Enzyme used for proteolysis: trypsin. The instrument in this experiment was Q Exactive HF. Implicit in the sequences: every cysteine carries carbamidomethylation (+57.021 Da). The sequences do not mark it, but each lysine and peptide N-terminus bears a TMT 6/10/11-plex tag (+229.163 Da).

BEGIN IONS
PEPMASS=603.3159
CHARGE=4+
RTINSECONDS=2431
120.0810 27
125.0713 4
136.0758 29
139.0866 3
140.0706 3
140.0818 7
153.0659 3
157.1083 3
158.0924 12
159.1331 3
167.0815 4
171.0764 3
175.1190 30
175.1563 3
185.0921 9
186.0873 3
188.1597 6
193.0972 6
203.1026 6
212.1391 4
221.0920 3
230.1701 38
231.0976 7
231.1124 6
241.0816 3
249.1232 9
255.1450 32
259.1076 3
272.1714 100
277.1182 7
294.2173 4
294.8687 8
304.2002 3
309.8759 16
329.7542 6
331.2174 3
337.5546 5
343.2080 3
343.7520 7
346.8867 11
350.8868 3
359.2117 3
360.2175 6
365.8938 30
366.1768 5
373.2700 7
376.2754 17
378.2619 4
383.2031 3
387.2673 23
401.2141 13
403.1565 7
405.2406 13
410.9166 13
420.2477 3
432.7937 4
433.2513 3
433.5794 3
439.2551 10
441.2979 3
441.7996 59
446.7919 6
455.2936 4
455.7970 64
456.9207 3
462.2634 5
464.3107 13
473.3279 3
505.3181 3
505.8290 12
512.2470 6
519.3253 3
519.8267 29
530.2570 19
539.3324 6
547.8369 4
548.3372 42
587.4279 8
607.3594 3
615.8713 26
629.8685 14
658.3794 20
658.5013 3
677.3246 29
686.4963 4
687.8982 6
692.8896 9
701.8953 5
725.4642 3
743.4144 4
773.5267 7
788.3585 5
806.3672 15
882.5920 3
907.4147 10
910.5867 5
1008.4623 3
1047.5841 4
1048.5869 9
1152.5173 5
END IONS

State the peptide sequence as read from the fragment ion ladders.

From precursor m/z 603.3159 and charge 4+, the neutral mass comes to 2409.234 Da.

Reading from the C-terminal end, the y series starts at water plus a proton (19.018):
y1 175.1190: +156.1012 = R
y2 272.1714: +97.0524 = P
y3 401.2141: +129.0427 = E
y4 530.2570: +129.0429 = E
y5 677.3246: +147.0676 = F
y6 806.3672: +129.0426 = E
y7 907.4147: +101.0475 = T
y8 1008.4623: +101.0476 = T
y10 1152.5173: +144.0550 = a gap that could be G + S
Spacing between the final y ion and MH+: 1257.72 = a gap that this step does not resolve

b ions read from the N-terminal end; the starting point is a proton (1.007):
b1 587.4279: +586.4206 = K(+229.16) with the terminal +229.16
b2 686.4963: +99.0684 = V
b3 773.5267: +87.0304 = S
b4 910.5867: +137.0600 = H

b 910.5867 plus y 1152.5173 differs from the neutral mass plus two protons by 348.15 = a gap that this step does not resolve

These steps get as far as KVSH{348.15}{144.0550}TTEFEEPR, leaving the gaps open.

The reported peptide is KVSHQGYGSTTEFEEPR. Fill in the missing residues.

348.15 Da is QGY, whose residues add up to 348.143.
144.0550 Da is GS, whose residues add up to 144.053.
Whole peptide: calculated 2409.233 Da, measured 2409.234.

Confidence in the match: 99%
What each peak is: 175.12 (y1); 272.17 (y2); 401.21 (y3); 530.26 (y4); 677.32 (y5); 806.37 (y6); 907.41 (y7); 1008.46 (y8); 1152.52 (y10); 587.43 (b1); 294.22 (b1(2+)); 686.50 (b2); 343.75 (b2(2+)); 773.53 (b3); 387.27 (b3(2+)); 910.59 (b4); 455.80 (b4(2+)); 304.20 (b4(3+)); 519.83 (b5(2+)); 346.89 (b5(3+)); 548.34 (b6(2+)); 365.89 (b6(3+)); 629.87 (b7(2+)); 420.25 (b7(3+)); 658.38 (b8(2+)); 439.26 (b8(3+)); 701.90 (b9(2+)); 157.11 (y1-H2O); 158.09 (y1-NH3); 255.15 (y2-NH3); 383.20 (y3-H2O); 512.25 (y4-H2O); 788.36 (y6-H2O); 378.26 (b3-H2O(2+)); 446.79 (b4-H2O(2+)); 539.33 (b6-H2O(2+)); 692.89 (b9-H2O(2+)); 743.41 (b10-H2O(2+)); 658.50 (a2); 882.59 (a4); 185.09 (int TT-H2O); 186.09 (int QG); 193.10 (int GY-CO); 203.10 (int TT); 221.09 (int GY); 231.10 (int TE); 249.12 (int EF-CO); 259.11 (int EF-H2O); 277.12 (int EF); 120.08 (immonium F); 136.08 (immonium Y); 230.17 (whole tag)